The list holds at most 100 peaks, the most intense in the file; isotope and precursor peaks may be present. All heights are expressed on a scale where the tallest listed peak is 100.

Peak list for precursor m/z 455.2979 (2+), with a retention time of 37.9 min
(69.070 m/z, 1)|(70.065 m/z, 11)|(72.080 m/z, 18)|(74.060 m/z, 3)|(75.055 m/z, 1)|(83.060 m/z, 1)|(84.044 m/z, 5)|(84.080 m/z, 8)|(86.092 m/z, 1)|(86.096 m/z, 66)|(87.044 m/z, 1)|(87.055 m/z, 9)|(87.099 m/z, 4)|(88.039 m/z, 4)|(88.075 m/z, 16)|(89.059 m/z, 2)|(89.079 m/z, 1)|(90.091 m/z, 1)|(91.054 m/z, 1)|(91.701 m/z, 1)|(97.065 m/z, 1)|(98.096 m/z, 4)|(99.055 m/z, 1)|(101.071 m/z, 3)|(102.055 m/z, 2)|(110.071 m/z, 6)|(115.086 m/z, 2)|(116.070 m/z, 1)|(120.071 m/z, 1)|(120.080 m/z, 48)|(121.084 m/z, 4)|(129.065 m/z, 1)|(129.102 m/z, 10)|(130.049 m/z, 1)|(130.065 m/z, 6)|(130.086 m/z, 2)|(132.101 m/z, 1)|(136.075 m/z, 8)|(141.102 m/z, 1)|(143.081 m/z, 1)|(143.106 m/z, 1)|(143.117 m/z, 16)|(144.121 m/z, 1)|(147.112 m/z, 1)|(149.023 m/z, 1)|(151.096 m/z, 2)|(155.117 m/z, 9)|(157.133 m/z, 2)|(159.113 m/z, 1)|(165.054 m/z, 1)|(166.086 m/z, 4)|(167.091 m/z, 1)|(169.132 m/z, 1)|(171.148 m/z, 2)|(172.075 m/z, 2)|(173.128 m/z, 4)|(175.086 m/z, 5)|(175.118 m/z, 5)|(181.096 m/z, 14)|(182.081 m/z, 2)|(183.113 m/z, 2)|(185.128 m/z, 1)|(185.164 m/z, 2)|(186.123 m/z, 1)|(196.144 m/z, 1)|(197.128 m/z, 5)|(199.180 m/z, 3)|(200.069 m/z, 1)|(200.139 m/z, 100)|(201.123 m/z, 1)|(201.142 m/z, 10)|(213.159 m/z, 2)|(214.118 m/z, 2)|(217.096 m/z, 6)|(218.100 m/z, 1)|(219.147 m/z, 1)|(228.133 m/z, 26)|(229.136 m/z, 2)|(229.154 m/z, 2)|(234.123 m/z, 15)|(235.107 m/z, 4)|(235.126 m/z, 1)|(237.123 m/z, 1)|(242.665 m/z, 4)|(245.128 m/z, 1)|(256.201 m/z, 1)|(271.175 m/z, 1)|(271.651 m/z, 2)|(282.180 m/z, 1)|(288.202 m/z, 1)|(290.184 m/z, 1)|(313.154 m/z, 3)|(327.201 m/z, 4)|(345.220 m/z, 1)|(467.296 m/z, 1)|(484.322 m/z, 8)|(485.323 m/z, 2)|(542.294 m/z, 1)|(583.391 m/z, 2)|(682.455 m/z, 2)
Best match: [+57.0215]-GLVVPVIR
Estimated confidence: tentative
Runners-up: nothing close
Peak labels:
  70.07 imm(P)
  72.08 imm(V)
  86.10 imm(L/I)
  87.06 a1
  87.10 imm(L/I) M+1
  169.13 internal VP-CO
  175.12 y1
  185.16 internal LV-CO
  197.13 internal VP
  200.14 a2
  201.14 a2 M+1
  213.16 internal LV
  228.13 b2
  229.14 b2 M+1
  242.67 y4^2+
  271.18 y2-NH3
  288.20 y2
  327.20 b3
  467.30 y4-NH3
  484.32 y4
  485.32 y4 M+1
  583.39 y5
  682.46 y6

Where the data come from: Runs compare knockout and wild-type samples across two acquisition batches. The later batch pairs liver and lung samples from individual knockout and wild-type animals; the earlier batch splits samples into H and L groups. For digestion, trypsin was used. Peptides were fragmented with HCD.